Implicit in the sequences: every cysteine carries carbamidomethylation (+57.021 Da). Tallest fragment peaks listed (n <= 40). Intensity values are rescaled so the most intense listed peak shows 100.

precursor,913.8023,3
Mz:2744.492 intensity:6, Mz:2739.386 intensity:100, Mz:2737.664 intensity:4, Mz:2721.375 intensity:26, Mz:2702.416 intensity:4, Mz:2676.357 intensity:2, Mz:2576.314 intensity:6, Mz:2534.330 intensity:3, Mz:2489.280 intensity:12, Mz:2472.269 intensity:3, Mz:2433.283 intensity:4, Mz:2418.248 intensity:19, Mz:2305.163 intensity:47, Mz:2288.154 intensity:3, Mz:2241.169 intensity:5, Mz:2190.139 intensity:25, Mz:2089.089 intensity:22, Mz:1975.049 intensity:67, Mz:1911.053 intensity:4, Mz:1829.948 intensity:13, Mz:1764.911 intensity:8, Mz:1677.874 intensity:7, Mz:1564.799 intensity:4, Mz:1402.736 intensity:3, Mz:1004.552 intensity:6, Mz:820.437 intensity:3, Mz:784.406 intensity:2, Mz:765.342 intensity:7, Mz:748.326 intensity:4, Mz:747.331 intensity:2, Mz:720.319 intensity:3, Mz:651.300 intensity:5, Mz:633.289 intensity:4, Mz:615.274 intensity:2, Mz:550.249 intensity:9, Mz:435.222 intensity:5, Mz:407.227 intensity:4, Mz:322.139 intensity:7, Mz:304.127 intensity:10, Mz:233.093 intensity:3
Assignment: YSALDTNPLSLYIM[Oxidation]HPFWNTIVK (prob. 99%)
Mods: oxidation on M14
Theoretical neutral mass: 2738.3778 Da
Protein match: Ethanolaminephosphotransferase 1 (Selenoi, Q80TA1)
Neutral mass: 2738.385 Da
Annotated peaks: {"2739.386": "prec", "1975.049": "y16", "2305.163": "y19", "2190.139": "y18", "2089.089": "y17", "2418.248": "y20", "2489.280": "y21", "304.127": "b3-H2O", "550.249": "b5", "1764.911": "y14", "322.139": "b3", "765.342": "b7", "1677.874": "y13", "2576.314": "y22", "1004.552": "y8", "2241.169": "y19-CH4SO", "651.300": "b6", "435.222": "b4", "407.227": "a4", "633.289": "b6-H2O", "1564.799": "y12", "1911.053": "y16-CH4SO", "2472.269": "y21-NH3", "233.093": "b2-H2O", "2288.154": "y19-NH3", "747.331": "b7-H2O"}

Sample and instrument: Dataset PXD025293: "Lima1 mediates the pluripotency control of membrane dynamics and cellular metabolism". The sample under study is from Mus musculus. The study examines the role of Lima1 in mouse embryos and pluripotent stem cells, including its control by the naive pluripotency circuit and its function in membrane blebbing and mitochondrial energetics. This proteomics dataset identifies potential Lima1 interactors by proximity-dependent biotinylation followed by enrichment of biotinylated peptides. Sample details: treatment: proximity-dependent biotinylation of Lima1 interactors; extract: anti-biotin antibody enrichment of biotinylated peptides. Cleavage enzyme: trypsin. Instrument: timsTOF Pro. Multiply charged fragments may be listed at their singly charged m/z, since the data were charge-deconvoluted.